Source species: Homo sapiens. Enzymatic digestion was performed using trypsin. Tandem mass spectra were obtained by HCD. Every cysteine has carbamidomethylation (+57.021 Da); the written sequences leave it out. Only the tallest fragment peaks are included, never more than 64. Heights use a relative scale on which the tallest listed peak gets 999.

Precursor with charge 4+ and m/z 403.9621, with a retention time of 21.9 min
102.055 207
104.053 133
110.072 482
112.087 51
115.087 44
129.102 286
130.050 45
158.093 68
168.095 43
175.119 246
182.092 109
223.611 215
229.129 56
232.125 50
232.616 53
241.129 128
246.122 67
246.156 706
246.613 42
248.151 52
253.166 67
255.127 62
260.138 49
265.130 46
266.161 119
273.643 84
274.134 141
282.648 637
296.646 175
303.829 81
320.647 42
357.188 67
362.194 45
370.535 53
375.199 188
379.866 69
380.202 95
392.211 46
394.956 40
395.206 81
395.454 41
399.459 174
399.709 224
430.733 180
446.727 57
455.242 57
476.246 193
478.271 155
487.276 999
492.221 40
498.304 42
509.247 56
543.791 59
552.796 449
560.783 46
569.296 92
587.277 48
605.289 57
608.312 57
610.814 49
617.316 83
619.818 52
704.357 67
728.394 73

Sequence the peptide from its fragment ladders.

Neutral precursor mass: 1611.819 Da, from m/z 403.9621 at charge 4+.

Reading from the C-terminal end, the y series starts at water plus a proton (19.018):
y1 175.119: +156.101 = R
y2 246.156: +71.037 = A
y3 375.199: +129.043 = E
y4 476.246: +101.047 = T
y5 605.289: +129.043 = E
y6 704.357: +99.068 = V
Difference between MH+ and the last y ion: 908.47 = a gap of unknown composition

b ladder as read from the N-terminus, with a proton (1.007) as the base:
b2 266.161: +265.154 = a gap consistent with H + K
b3 380.202: +114.041 = N
b4 509.247: +129.045 = E

The complement of y 704.357 lies 400.23 from b 509.247: a gap of unknown composition

The steps fix [265.154 Da]NE[400.23 Da]VETEAR, where a mass stands for residues that they leave open.

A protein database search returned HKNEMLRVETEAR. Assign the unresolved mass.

- HK: calculated 265.154, observed 265.154
- MLR: calculated 400.226, observed 400.23
Whole peptide: calculated 1611.815 Da, measured 1611.819.

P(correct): 0.99
Peak identities: {"imm. E": 102.055, "imm. M": 104.053, "imm. H": 110.072, "imm. R-NH3": 112.087, "y1-NH3": 158.093, "y1": 175.119, "b3-NH3²⁺": 182.092, "y2-NH3": 229.129, "b4-H2O²⁺": 246.122, "y2": 246.156, "b4-NH3²⁺": 246.613, "b2-H2O": 248.151, "b4²⁺": 255.127, "b2": 266.161, "b7³⁺": 303.829, "b5²⁺": 320.647, "y3-H2O": 357.188, "b3-H2O": 362.194, "y3": 375.199, "b9³⁺": 379.866, "b3": 380.202, "precursor-H2O⁴⁺": 399.459, "precursor-NH3⁴⁺": 399.709, "y7²⁺": 430.733, "b7-NH3²⁺": 446.727, "b7²⁺": 455.242, "y4": 476.246, "y8-H2O²⁺": 478.271, "y8²⁺": 487.276, "b4-NH3": 492.221, "LRVE internal": 498.304, "b4": 509.247, "y9-H2O²⁺": 543.791, "y9²⁺": 552.796, "b9-NH3²⁺": 560.783, "b9²⁺": 569.296, "y5-H2O": 587.277, "y5": 605.289, "y10-H2O²⁺": 608.312, "b10-H2O²⁺": 610.814, "y10²⁺": 617.316, "b10²⁺": 619.818, "y6": 704.357}